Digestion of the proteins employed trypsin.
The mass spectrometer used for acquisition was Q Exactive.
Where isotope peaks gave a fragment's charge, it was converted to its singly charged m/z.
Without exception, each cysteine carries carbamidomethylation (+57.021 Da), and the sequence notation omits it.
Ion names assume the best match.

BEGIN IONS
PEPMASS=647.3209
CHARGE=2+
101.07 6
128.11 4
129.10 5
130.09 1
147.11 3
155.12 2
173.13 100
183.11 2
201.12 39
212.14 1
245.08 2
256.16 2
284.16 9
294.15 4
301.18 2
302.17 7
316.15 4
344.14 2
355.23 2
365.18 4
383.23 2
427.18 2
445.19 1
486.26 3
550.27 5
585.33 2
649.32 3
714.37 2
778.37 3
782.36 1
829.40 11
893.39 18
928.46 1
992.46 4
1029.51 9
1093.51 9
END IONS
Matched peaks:
* 147.11 = y1 +K
* 294.15 = y2 +M(ox)
* 365.18 = y3 +A
* 550.27 = y5 +NA
* 649.32 = y6 +V
* 778.37 = y7 +E
* 893.39 = y8 +D
* 992.46 = y9 +V
* 1093.51 = y10 +T
* 201.12 = b2 +TV
* 302.17 = b3 +T
* 129.10 = y1-H2O
* 130.09 = y1-NH3
* 301.18 = y3-CH4SO
* 486.26 = y5-CH4SO
* 585.33 = y6-CH4SO
* 714.37 = y7-CH4SO
* 829.40 = y8-CH4SO
* 1029.51 = y10-CH4SO
* 183.11 = b2-H2O
* 284.16 = b3-H2O
* 383.23 = b4-H2O
* 173.13 = a2
* 245.08 = internal-DE
* 316.15 = internal-TVD
* 344.14 = internal-VDE
* 445.19 = internal-TVDE
Sequence: TVTVDEVNAAM(ox)K [0.99]
Chemical formula: C53H92N14O21S
Mass error: -0.7 ppm
Share of listed intensity explained: 92%
Bond coverage: 9 of 11
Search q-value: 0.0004
Neutral mass: 1292.627 Da